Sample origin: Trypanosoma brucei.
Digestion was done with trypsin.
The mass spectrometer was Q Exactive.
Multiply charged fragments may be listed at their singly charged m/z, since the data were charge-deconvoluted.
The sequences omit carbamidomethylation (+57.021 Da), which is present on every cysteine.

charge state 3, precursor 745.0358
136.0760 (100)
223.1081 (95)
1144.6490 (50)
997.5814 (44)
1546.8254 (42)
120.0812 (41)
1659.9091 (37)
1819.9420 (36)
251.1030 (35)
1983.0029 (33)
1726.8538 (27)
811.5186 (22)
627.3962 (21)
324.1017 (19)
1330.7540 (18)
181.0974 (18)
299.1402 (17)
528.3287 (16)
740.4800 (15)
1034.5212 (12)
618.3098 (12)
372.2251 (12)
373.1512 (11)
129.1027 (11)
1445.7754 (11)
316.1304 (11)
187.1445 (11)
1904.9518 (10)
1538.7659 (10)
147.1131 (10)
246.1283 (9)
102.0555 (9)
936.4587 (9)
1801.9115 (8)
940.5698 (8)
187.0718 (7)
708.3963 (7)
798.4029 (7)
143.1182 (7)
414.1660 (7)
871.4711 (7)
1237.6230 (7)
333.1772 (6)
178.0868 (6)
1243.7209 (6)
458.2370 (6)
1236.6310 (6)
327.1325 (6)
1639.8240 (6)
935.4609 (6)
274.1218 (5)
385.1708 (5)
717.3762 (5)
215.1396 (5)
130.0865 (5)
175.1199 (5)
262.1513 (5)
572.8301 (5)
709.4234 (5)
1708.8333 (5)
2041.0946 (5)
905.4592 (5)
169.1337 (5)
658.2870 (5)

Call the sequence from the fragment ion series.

The precursor ion (m/z 745.0358, charge 3+) has a neutral mass of 2232.086 Da.

y series, reading in from the C-terminus, initial value water plus a proton (19.018):
y1 147.1131: +128.0953 = K
y3 372.2251: +225.1120 = maybe P + Q; order not shown
y4 528.3287: +156.1036 = R
y5 627.3962: +99.0675 = V
y6 740.4800: +113.0838 = L/I
y7 811.5186: +71.0386 = A
y 997.5814: +186.0628 = maybe W, or A + D, or E + G; order not shown
y 1144.6490: +147.0676 = F
y 1243.7209: +99.0719 = V
y 1330.7540: +87.0331 = S
y 1445.7754: +115.0214 = D
y 1546.8254: +101.0500 = T
y 1659.9091: +113.0837 = L/I
y 1819.9420: +160.0329 = C(+57.02)
y 1983.0029: +163.0609 = Y
From the last y ion up to MH+: 250.09 = maybe S + Y; order not shown

b ions read from the N-terminal end; the starting point is a proton (1.007):
b2 251.1030: +250.0957 = maybe S + Y; order not shown
b3 414.1660: +163.0630 = Y

That gives [250.0957 Da]YCLTDSVF[186.0628 Da]ALVR[225.1120 Da]K; these steps do not settle the rest. Read L as L or I.

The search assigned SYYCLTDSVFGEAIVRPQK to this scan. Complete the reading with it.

SY accounts for the 250.0957 gap (calc. 250.095).
GE accounts for the 186.0628 gap (calc. 186.064).
PQ accounts for the 225.1120 gap (calc. 225.111).
Peptide mass: 2232.089 Da (calculated).

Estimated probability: 99%
What each peak is:
| m/z | ion |
|---|---|
| 136.08 | imm. Y |
| 223.11 | a2 |
| 1144.65 | y10 |
| 997.58 | y9 |
| 1546.83 | y14 |
| 120.08 | imm. F |
| 1659.91 | y15 |
| 1819.94 | y16 |
| 251.10 | b2 |
| 1983.00 | y17 |
| 811.52 | y7 |
| 627.40 | y5 |
| 324.10 | internal YC |
| 1330.75 | y12 |
| 299.14 | internal YY-CO |
| 528.33 | y4 |
| 740.48 | y6 |
| 372.23 | y3 |
| 129.10 | y1-H2O |
| 1445.78 | y13 |
| 187.14 | internal LT-CO |
| 147.11 | y1 |
| 246.13 | internal CL-CO |
| 102.06 | imm. E |
| 187.07 | internal GE |
| 414.17 | b3 |
| 1243.72 | y11 |
| 327.13 | internal YY |
| 274.12 | internal CL |
| 215.14 | internal LT |
| 130.09 | y1-NH3 |
| 572.83 | y10++ |